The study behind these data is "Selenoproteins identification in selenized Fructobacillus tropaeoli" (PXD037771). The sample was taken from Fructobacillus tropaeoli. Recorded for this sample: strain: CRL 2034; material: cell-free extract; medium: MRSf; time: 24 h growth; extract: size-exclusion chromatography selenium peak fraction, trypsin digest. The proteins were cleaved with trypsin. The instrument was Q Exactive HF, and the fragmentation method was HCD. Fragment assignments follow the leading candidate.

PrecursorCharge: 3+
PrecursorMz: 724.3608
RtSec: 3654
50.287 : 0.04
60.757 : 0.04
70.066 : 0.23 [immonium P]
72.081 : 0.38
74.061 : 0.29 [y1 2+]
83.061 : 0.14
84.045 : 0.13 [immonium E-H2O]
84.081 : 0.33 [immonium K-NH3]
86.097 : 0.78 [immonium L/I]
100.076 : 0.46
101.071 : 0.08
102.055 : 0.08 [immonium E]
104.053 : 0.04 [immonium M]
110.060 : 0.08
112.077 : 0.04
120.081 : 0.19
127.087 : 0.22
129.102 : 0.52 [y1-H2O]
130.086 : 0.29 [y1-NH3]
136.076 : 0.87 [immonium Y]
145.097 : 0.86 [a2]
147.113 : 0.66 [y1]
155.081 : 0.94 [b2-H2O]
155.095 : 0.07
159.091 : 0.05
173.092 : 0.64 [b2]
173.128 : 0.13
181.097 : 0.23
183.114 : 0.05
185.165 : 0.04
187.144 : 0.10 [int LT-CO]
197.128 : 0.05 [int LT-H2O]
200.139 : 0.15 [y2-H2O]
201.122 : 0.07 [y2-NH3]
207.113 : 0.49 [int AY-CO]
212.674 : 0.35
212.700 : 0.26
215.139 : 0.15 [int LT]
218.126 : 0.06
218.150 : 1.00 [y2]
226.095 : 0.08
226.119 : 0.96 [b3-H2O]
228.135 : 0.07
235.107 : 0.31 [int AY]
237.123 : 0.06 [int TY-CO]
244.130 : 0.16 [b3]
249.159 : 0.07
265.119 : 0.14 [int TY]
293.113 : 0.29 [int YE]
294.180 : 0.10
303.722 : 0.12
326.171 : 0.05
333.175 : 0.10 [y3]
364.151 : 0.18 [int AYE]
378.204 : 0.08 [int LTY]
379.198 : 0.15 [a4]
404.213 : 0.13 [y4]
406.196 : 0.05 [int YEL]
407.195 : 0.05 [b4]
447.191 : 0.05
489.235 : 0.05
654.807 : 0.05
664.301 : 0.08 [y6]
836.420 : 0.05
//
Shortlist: {"ATAYELTYIIRPDMEADAK": "90%"}
Mods: none | Elemental formula: C96H151N23O32S | Precursor mass error: -0.5 ppm | Intensity explained: 76% | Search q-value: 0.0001 | Organism: Fructobacillus tropaeoli